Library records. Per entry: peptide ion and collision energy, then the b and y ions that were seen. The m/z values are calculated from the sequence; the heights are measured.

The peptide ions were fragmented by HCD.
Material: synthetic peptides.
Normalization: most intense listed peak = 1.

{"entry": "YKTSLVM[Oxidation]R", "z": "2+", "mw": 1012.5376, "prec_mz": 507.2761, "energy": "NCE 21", "ions": [[722.387, 1.000, "y6"], [292.166, 0.491, "b2"], [621.339, 0.141, "y5"], [425.744, 0.127, "y7++"], [393.213, 0.072, "b3"], [421.223, 0.047, "y3"], [593.329, 0.026, "b5"], [175.119, 0.025, "y1"], [534.307, 0.025, "y4"], [839.433, 0.021, "b7"], [322.154, 0.021, "y2"]]}

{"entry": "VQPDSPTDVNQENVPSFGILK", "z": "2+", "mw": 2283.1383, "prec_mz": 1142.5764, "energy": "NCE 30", "ions": [[761.456, 1.000, "y7"], [1029.013, 0.384, "y19++"], [228.134, 0.234, "b2"], [1345.711, 0.219, "y12"], [974.567, 0.131, "y9"], [430.302, 0.131, "y4"], [879.457, 0.122, "y16++"], [260.197, 0.118, "y2"], [1103.609, 0.097, "y10"], [1757.907, 0.088, "y16"], [1444.779, 0.087, "y13"], [860.524, 0.084, "y8"], [147.113, 0.079, "y1"], [577.371, 0.075, "y5"], [1231.668, 0.066, "y11"], [664.403, 0.062, "y6"], [527.246, 0.041, "b5"], [922.973, 0.035, "y17++"], [373.281, 0.030, "y3"], [1559.806, 0.027, "y14"], [1844.939, 0.024, "y17"], [939.442, 0.023, "b9"], [1523.697, 0.022, "b14"]]}

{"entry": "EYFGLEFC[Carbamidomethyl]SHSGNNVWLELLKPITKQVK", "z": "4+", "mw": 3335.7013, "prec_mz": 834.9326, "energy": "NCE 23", "ions": [[909.814, 1.000, "y23+++"], [966.516, 0.951, "y25+++"], [1015.539, 0.718, "y26+++"], [866.800, 0.588, "y22+++"], [293.113, 0.414, "b2"], [947.509, 0.288, "y24+++"], [817.777, 0.190, "y21+++"], [813.519, 0.175, "y7"], [798.498, 0.098, "y13++"], [941.614, 0.077, "y8"], [764.434, 0.066, "y20+++"], [990.586, 0.060, "y17++"], [1034.102, 0.056, "y18++"], [705.458, 0.052, "y12++"], [945.799, 0.049, "b24+++"], [440.182, 0.044, "b3"], [1102.631, 0.042, "y19++"], [1146.147, 0.039, "y20++"], [735.423, 0.036, "y19+++"], [610.287, 0.033, "b5"], [497.203, 0.033, "b4"], [471.311, 0.027, "y8++"], [1069.894, 0.027, "y27+++"], [374.240, 0.025, "y3"], [648.916, 0.024, "y11++"], [147.113, 0.024, "y1"], [246.181, 0.024, "y2"], [1054.698, 0.021, "y9"], [912.116, 0.020, "b23+++"], [584.395, 0.018, "y10++"], [848.032, 0.018, "y14++"], [962.075, 0.016, "y16++"], [905.053, 0.016, "y15++"], [1167.782, 0.014, "y10"], [1296.825, 0.013, "y11"], [407.263, 0.012, "y7++"], [1299.697, 0.011, "y22++"], [603.382, 0.011, "y5"], [532.668, 0.011, "y13+++"], [1226.162, 0.009, "y21++"]]}

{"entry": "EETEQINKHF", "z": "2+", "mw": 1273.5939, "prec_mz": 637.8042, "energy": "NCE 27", "ions": [[508.762, 1.000, "y8++"], [555.265, 0.598, "b9++"], [303.145, 0.552, "y2"], [1016.516, 0.476, "y8"], [545.283, 0.446, "y4"], [658.367, 0.432, "y5"], [259.092, 0.401, "b2"], [786.426, 0.309, "y6"], [573.283, 0.272, "y9++"], [915.468, 0.268, "y7"], [617.241, 0.153, "b5"], [431.240, 0.145, "y3"], [360.140, 0.105, "b3"], [730.325, 0.102, "b6"], [393.716, 0.097, "y6++"], [166.086, 0.084, "y1"], [458.238, 0.079, "y7++"], [489.183, 0.076, "b4"], [972.463, 0.057, "b8"], [844.368, 0.025, "b7"], [1109.522, 0.019, "b9"]]}

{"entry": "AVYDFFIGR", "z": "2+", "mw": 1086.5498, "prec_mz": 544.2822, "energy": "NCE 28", "ions": [[917.452, 1.000, "y7"], [754.388, 0.445, "y6"], [639.361, 0.420, "y5"], [171.113, 0.292, "b2"], [492.293, 0.235, "y4"], [345.224, 0.111, "y3"], [459.229, 0.107, "y7++"], [232.140, 0.092, "y2"], [449.203, 0.037, "b4"], [334.176, 0.029, "b3"], [320.184, 0.021, "y5++"], [596.271, 0.014, "b5"], [175.119, 0.014, "y1"], [1016.520, 0.013, "y8"], [508.764, 0.010, "y8++"], [743.340, 0.008, "b6"], [856.424, 0.002, "b7"], [377.698, 0.001, "y6++"]]}

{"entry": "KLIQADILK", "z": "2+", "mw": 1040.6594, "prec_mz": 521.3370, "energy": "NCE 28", "ions": [[800.488, 1.000, "y7"], [147.113, 0.905, "y1"], [913.572, 0.729, "y8"], [669.393, 0.451, "b6"], [687.404, 0.430, "y6"], [895.561, 0.344, "b8"], [373.281, 0.320, "y3"], [782.477, 0.298, "b7"], [260.197, 0.238, "y2"], [242.186, 0.219, "b2"], [355.270, 0.179, "b3"], [559.345, 0.161, "y5"], [448.284, 0.077, "b8++"]]}

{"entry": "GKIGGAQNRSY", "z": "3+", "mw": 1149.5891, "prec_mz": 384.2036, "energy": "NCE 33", "ions": [[539.257, 1.000, "y4"], [186.124, 0.358, "b2"], [667.316, 0.242, "y5"], [413.251, 0.222, "b5"], [425.214, 0.182, "y3"], [182.081, 0.181, "y1"], [484.288, 0.167, "b6"], [299.208, 0.142, "b3"], [356.229, 0.114, "b4"], [852.396, 0.074, "y8"], [269.113, 0.069, "y2"], [795.374, 0.019, "y7"]]}

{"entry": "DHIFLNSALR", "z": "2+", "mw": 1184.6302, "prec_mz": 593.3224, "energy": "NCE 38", "ions": [[253.093, 1.000, "b2"], [820.468, 0.529, "y7"], [933.552, 0.308, "y8"], [366.177, 0.206, "b3"], [673.399, 0.156, "y6"], [175.119, 0.119, "y1"], [560.315, 0.091, "y5"], [446.272, 0.029, "y4"], [513.246, 0.023, "b4"], [288.203, 0.015, "y2"], [359.240, 0.012, "y3"], [535.809, 0.009, "y9++"], [626.330, 0.006, "b5"], [506.267, 0.004, "b9++"]]}

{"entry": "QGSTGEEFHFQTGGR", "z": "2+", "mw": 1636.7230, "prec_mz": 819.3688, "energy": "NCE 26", "ions": [[665.337, 1.000, "y6"], [518.268, 0.718, "y5"], [949.464, 0.642, "y8"], [726.829, 0.451, "y13++"], [1078.506, 0.440, "y9"], [390.210, 0.436, "y4"], [683.313, 0.391, "y12++"], [289.162, 0.294, "y3"], [755.339, 0.286, "y14++"], [1264.571, 0.283, "y11"], [973.401, 0.239, "b9"], [1207.549, 0.234, "y10"], [273.119, 0.173, "b3"], [632.789, 0.147, "y11++"], [539.757, 0.141, "y9++"], [689.274, 0.139, "b7"], [1120.469, 0.138, "b10"], [1248.528, 0.136, "b11"], [175.119, 0.134, "y1"]]}